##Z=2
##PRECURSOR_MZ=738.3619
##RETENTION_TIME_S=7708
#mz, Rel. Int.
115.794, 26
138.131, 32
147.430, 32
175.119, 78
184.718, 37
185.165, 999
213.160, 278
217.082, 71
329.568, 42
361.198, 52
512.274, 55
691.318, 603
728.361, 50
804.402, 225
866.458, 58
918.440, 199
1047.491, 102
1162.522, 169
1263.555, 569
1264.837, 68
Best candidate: LVTDQ[+0.9840]NISENWR
Confidence: confident, 98%
Other candidates: nothing close
Mods: deamidation on Q5; Molecular formula: C63H98N18O23; Calculated monoisotopic mass: 1474.7052 Da; Residues whose order the peaks leave open: L1-V2, S8-N10
Peak identities: {"y1": 175.12, "a2": 185.17, "b2": 213.16, "int(TD)": 217.08, "y2": 361.20, "y5": 691.32, "y6": 804.40, "y7": 918.44, "y8": 1047.49, "y9": 1162.52, "y10": 1263.56}

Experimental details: The analysed material came from Homo sapiens. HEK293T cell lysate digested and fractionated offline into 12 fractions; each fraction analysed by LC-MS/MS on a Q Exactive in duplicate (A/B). Recorded for this sample: strain: HEK293T; material: cells; method: Q Exactive, data-dependent MS/MS. Proteolytic enzyme: trypsin. The experiment used HCD for fragmentation.